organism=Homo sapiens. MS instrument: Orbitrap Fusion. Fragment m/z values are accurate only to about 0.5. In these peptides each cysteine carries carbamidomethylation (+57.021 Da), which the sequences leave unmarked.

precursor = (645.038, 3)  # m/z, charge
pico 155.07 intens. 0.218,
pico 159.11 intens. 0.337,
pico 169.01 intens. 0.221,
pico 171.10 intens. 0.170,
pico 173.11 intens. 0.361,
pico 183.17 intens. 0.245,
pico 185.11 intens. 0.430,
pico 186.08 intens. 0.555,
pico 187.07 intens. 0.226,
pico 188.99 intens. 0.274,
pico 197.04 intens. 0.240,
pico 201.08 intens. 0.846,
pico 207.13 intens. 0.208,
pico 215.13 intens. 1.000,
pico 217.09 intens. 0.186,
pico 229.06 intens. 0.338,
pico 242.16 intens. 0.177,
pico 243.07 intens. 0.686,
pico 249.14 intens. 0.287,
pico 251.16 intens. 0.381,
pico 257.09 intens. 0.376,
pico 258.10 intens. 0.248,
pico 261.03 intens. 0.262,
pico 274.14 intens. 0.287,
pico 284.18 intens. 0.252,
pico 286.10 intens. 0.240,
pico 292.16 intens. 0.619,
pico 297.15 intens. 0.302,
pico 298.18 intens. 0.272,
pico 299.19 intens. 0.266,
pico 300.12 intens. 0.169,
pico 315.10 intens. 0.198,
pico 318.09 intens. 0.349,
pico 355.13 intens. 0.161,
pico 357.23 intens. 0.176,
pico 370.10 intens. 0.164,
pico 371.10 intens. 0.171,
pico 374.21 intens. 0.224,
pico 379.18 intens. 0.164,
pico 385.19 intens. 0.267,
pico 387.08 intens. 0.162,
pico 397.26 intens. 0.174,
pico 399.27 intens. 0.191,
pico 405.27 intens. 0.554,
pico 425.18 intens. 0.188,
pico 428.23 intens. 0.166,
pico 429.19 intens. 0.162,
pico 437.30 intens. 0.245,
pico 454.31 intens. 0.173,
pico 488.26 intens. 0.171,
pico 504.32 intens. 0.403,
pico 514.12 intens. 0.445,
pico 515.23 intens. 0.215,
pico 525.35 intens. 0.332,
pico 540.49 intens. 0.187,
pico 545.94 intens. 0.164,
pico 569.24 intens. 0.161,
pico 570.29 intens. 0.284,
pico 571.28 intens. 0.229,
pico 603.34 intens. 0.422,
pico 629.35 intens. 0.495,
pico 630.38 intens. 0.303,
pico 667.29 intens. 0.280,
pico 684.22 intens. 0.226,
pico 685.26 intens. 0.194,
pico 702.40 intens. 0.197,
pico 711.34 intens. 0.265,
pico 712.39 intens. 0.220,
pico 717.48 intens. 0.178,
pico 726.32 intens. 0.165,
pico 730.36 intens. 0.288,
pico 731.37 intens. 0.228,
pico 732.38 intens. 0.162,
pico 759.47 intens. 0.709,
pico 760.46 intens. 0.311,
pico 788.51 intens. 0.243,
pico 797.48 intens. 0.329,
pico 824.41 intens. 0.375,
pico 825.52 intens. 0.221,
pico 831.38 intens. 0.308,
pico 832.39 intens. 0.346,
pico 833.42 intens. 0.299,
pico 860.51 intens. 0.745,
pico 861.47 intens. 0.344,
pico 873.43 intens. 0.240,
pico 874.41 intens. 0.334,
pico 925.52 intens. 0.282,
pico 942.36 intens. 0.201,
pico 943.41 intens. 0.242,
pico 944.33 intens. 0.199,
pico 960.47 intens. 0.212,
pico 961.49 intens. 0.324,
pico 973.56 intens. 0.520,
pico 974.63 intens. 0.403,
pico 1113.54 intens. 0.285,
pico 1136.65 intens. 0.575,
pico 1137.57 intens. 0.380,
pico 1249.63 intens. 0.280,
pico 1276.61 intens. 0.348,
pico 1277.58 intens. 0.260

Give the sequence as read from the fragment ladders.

Converting the precursor at m/z 645.038 (3+) to neutral mass gives 1932.092 Da.

y series, read from the C-terminus, beginning at water plus a proton (19.018):
y? 155.07: +136.05 = a gap that this step does not resolve
y? 292.16: +137.09 = H
y? 405.27: +113.11 = L/I
y? 504.32: +99.05 = V
y? 603.34: +99.02 = V
y? 702.40: +99.06 = V
y? 759.47: +57.07 = G
y? 860.51: +101.04 = T
y? 973.56: +113.05 = L/I
y? 1136.65: +163.09 = Y
Last y ion to MH+: 796.45 = a gap that this step does not resolve

Starting from a proton (1.007), the b series reads from the N-terminus:
b2 243.07: +242.06 = maybe E + L/I, or K/Q + N; order not shown
b4 428.23: +185.16 = maybe A + N, or G + K/Q; order not shown
b? 684.22: +255.99 = maybe K/Q + K/Q
b? 797.48: +113.26 = L/I
b? 960.47: +162.99 = Y

So far the sequence reads (242.06 Da)(185.16 Da)(255.99 Da)LYLTGVVVLH(136.05 Da), with masses in place of the unread parts. L = Leu or Ile.

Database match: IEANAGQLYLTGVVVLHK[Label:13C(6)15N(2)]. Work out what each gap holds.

242.06: IE, 242.127 by calculation
185.16: AN, 185.080 by calculation
255.99: AGQ, 256.117 by calculation
136.05: K[Label:13C(6)15N(2)], 136.109 by calculation
Calculated mass 1932.092 Da; observed 1932.092 Da.

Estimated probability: 99%
What each peak is: 155.07 y1; 215.13 a2; 243.07 b2; 274.14 y2-H2O; 286.10 a3; 292.16 y2; 405.27 y3; 428.23 b4; 504.32 y4; 603.34 y5; 667.29 b7-NH3; 684.22 b7; 702.40 y6; 759.47 y7; 760.46 y7 M+1; 797.48 b8; 860.51 y8; 861.47 y8 M+1; 960.47 b9; 973.56 y9; 974.63 y9 M+1; 1136.65 y10; 1137.57 y10 M+1